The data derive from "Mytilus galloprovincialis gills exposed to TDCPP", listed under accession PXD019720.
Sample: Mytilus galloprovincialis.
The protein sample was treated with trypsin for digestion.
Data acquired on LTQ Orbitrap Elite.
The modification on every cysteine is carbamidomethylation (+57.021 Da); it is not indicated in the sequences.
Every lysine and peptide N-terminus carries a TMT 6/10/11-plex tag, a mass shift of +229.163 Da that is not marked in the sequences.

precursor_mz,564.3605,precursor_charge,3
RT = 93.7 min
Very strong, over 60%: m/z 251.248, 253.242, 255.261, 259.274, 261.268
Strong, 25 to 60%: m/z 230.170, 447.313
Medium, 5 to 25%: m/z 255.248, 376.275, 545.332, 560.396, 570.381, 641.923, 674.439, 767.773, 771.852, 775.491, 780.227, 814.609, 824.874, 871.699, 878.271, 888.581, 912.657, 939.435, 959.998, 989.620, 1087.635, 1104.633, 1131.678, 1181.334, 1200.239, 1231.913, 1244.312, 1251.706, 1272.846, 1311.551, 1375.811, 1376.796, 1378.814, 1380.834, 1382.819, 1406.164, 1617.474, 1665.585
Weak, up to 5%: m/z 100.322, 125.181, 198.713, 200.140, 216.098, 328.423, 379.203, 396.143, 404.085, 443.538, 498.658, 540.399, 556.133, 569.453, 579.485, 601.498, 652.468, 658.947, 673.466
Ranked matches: {"KDTLTNIAK": "99%"}
Modified residues: only the fixed ones | Chemical formula: C67[13C]12H138N15[15N]3O21 | Calculated monoisotopic mass: 1690.0598 Da | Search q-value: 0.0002 | Protein's organism: Mytilus galloprovincialis | Observed mass: 1690.060 Da
Peak labels:
376.275	y1
447.313	y2
560.396	y3
674.439	y4
775.491	y5
888.581	y6
989.620	y7
1131.678	b6
230.170	cleaved tag